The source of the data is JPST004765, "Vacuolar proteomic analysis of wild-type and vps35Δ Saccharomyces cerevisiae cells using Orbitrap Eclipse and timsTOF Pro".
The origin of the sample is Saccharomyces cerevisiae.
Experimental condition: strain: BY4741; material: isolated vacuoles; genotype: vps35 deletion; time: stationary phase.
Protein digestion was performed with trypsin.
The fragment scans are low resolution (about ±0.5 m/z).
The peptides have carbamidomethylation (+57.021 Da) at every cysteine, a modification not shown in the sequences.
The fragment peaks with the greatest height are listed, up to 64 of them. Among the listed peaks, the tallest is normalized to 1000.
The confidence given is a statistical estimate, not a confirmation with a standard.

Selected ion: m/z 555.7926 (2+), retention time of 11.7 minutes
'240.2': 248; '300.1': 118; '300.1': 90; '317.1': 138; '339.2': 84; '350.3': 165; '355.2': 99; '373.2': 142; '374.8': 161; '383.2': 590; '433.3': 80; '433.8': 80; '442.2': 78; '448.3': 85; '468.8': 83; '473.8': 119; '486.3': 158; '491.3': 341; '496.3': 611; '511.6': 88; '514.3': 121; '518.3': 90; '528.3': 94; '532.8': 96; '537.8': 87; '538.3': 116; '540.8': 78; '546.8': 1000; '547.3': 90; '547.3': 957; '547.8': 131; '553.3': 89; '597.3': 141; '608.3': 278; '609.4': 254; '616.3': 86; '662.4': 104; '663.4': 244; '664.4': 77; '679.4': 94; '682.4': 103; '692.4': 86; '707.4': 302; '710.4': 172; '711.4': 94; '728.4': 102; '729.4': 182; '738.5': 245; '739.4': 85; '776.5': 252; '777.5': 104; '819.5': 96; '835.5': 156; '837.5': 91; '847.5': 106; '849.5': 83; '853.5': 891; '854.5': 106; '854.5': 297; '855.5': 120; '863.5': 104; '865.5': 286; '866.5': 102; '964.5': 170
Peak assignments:
240.2  b2-18
355.2  b3-18
373.2  b3
383.2  y3
433.3  b7^2
491.3  y8^2
496.3  y4
546.8  precursor-18^2
597.3  b5-18
609.4  y5
710.4  b6-18
728.4  b6
738.5  y6
739.4  y6 iso1
835.5  y7-18
847.5  b7-18
853.5  y7
854.5  y7 iso1
865.5  b7
866.5  b7 iso1
964.5  b8
Sequences that fit:
1. EKDELLHVQ	confident
Modifications: none | Molecular formula: C48H79N13O17 | Mass error: -0.9 ppm | Explained intensity: 49% | Bond coverage: 8 of 8 | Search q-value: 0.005 | Peptide ends: one end was not made by the enzyme